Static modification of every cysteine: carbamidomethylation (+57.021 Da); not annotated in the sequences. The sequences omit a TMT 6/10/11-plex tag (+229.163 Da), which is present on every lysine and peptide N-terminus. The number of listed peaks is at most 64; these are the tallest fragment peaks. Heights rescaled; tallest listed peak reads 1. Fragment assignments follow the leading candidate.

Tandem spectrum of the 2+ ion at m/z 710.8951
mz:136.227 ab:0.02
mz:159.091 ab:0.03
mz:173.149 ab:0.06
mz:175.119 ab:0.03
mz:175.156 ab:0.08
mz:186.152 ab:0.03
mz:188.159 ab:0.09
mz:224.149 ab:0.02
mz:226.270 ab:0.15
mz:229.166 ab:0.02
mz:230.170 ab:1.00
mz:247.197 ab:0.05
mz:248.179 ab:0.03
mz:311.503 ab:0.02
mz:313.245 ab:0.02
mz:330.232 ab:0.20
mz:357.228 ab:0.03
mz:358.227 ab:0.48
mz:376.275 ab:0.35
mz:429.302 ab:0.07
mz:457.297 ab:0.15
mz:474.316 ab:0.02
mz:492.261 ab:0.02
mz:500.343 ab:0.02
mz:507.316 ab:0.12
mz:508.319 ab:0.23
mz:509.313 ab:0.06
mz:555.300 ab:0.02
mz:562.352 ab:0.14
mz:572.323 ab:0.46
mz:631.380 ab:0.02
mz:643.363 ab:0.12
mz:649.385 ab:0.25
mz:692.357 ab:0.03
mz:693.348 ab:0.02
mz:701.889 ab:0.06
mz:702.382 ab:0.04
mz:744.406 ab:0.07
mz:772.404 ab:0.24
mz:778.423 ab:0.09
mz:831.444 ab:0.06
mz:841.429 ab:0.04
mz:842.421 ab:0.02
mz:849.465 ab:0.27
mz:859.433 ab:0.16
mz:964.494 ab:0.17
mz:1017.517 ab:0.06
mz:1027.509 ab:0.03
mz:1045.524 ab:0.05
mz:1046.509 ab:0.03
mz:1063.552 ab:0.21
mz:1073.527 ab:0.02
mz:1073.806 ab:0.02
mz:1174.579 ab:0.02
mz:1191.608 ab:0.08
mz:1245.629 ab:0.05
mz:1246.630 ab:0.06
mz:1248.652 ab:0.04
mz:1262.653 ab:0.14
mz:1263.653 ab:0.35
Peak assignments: 376.28 -> y1 +K, 562.35 -> y2 +W, 649.39 -> y3 +S, 778.42 -> y4 +E, 849.47 -> y5 +A, 964.49 -> y6 +D, 1063.55 -> y7 +V, 358.23 -> b1 +Q, 457.30 -> b2 +V, 572.32 -> b3 +D, 643.36 -> b4 +A, 772.40 -> b5 +E, 859.43 -> b6 +S, 1045.52 -> b7 +W, 631.38 -> y3-H2O, 831.44 -> y5-H2O, 555.30 -> b3-NH3, 841.43 -> b6-H2O, 1027.51 -> b7-H2O, 330.23 -> a1, 429.30 -> a2, 744.41 -> a5, 1017.52 -> a7, 701.89 -> precursor-H2O++, 702.38 -> precursor-NH3++, 159.09 -> imm(W), 230.17 -> whole tag
Interpretation: QVDAESWK (very high)
Elemental formula: C58[13C]8H103N13[15N]2O19 | Monoisotopic mass: 1419.7764 Da | Error: -0.5 ppm | Bonds covered: 7 of 7 | Taxon: Homo sapiens | Neutral mass: 1419.776 Da | Order not shown by the fragments: none

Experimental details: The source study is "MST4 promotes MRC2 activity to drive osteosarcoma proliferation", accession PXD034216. Organism of origin: Homo sapiens. Sample details: strain: SaOS-2; material: osteosarcoma cells; tmt mix: MST4 overexpression and empty vector control, three replicates each. Cleavage enzyme: trypsin. MS instrument: Orbitrap Fusion | fragmentation: HCD.